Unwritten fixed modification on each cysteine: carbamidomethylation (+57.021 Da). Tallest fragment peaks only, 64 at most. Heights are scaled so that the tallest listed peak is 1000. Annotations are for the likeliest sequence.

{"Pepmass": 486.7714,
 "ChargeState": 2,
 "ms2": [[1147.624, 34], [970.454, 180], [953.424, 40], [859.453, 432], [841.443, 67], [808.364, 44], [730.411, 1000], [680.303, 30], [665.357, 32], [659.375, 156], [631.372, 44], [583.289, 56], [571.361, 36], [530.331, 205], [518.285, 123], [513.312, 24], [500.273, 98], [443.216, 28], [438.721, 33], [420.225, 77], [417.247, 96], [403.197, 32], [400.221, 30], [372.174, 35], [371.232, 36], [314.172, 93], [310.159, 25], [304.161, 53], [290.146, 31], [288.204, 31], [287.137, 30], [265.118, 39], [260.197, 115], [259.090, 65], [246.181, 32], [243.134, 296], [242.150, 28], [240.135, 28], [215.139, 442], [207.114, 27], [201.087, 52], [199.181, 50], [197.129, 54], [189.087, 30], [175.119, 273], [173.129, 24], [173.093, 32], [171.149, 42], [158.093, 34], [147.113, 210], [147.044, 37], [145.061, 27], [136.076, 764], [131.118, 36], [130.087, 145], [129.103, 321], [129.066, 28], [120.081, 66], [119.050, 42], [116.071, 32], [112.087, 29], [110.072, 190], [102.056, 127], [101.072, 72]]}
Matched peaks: 175.119 [y1], 304.161 [y2], 417.247 [y3], 530.331 [y4], 659.375 [y5], 730.411 [y6], 859.453 [y7], 243.134 [b2], 314.172 [b3], 443.216 [b4], 158.093 [y1-17], 287.137 [y2-17], 400.221 [y3-17], 841.443 [y7-18], 215.139 [a2], 173.093 [EA-28 internal], 201.087 [EA internal], 102.056 [imm E], 112.087 [imm R-17]
Match: IEAEIIER
Chance of being right: 99%
Not ruled out: -
Mods: none | Formula: C42H73N11O15 | Mass error: -0.5 ppm | Share of listed intensity explained: 50% | Bond coverage: 7 of 7 | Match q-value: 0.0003 | Protein: Katanin p60 ATPase-containing subunit A1 (KATNA1, Q38CB9) | Species: Trypanosoma brucei

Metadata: Organism(s): Trypanosoma brucei. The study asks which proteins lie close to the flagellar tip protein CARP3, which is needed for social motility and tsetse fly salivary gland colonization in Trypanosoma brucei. Conditions of this sample: material: cells; time: bloodstream form. Proteolytic enzyme: trypsin. Data acquired on Q Exactive. Note that fragments of known charge are reported as if singly charged.